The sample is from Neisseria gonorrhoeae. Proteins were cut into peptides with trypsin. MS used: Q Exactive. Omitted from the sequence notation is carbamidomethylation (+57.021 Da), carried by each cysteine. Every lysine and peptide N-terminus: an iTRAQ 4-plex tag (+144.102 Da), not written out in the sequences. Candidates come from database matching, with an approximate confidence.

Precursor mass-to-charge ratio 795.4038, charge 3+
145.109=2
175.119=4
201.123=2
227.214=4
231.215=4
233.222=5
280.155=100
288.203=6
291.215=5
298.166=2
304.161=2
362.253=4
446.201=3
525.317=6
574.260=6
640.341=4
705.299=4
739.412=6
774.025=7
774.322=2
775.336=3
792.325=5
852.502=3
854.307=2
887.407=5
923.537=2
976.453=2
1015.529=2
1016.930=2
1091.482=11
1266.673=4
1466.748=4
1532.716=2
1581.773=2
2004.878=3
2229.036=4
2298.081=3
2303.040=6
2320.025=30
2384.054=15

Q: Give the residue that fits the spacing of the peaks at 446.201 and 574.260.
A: Difference 128.059, in line with glutamine (Q) (residue mass 128.059).

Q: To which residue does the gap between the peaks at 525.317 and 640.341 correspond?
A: A difference of 115.024 is observed; it matches aspartate (D), residue mass 115.027.

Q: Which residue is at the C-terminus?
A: Lysine [K].

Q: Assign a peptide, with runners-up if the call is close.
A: DADQMSIADIEQAIVDYAK
Posterior probability: 0.99

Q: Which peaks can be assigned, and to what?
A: {"145.109": "cleaved tag", "291.215": "y1", "362.253": "y2", "446.201": "b3", "525.317": "y3", "574.260": "b4", "640.341": "y4", "705.299": "b5", "739.412": "y5", "774.322": "b6-H2O", "792.325": "b6", "852.502": "y6", "887.407": "b7-H2O", "923.537": "y7", "976.453": "b8", "1091.482": "b9", "1532.716": "b13"}

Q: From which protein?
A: Dihydrolipoyllysine-residue succinyltransferase component of 2-oxoglutarate dehydrogenase complex (sucB, A0AB74EBA8), residues 274 to 292; the same sequence is also encoded elsewhere (other genes: 2).

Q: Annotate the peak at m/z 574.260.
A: The peak at m/z 574.260 comes from b4, that is, the first 4 residues (DADQ), charge 1+.

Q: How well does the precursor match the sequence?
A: Calculated m/z 795.4013 implies an error of +3.1 ppm.

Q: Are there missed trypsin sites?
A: There are none.